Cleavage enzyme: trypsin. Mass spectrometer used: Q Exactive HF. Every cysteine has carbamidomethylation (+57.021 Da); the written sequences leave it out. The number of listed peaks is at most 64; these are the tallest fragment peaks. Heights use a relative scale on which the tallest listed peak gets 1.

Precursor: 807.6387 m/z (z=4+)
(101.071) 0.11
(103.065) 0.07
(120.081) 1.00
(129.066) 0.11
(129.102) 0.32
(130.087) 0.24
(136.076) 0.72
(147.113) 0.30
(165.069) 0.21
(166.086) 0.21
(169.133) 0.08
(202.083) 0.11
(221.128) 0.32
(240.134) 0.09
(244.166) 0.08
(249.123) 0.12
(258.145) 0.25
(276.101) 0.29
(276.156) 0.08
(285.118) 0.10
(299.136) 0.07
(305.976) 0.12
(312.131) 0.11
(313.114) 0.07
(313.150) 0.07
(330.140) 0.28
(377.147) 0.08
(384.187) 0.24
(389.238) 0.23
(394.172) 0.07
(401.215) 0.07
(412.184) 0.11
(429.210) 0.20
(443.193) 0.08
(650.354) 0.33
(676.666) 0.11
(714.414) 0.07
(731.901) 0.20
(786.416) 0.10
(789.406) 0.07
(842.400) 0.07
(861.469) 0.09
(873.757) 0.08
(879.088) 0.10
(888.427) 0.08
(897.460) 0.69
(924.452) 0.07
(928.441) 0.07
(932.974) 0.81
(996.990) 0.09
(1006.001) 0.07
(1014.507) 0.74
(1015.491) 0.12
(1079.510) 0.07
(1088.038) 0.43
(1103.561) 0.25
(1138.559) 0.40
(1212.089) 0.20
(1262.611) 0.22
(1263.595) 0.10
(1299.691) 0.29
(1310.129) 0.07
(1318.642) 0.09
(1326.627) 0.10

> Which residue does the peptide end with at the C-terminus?
Lysine (K)

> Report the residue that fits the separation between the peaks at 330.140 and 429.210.
Spacing 99.070 -> valine (V), residue mass 99.068.

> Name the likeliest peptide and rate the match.
  AGSNVM[Oxidation]QTFTFYASEDKLENRGNYVLEK 0.99

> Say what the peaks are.
101.071  a2
120.081  imm. F
129.066  b2
129.102  y1-H2O
130.087  y1-NH3
136.076  imm. Y
147.113  y1
202.083  internal-SN
221.128  internal-TF-CO
249.123  internal-TF
258.145  y2-H2O
276.101  internal-M[Oxidation]Q
276.156  y2
312.131  b4-H2O
313.114  b4-NH3
330.140  b4
377.147  internal-M[Oxidation]QT
389.238  y3
401.215  a5
412.184  b5-NH3
429.210  b5
676.666  y17^3+
731.901  y12^2+
789.406  y13^2+
897.460  y15^2+
924.452  y16-NH3^2+
932.974  y16^2+
1006.001  y17-NH3^2+
1014.507  y17^2+
1079.510  y18-NH3^2+
1088.038  y18^2+
1138.559  y19^2+
1212.089  y20^2+
1262.611  y21^2+
1326.627  y22^2+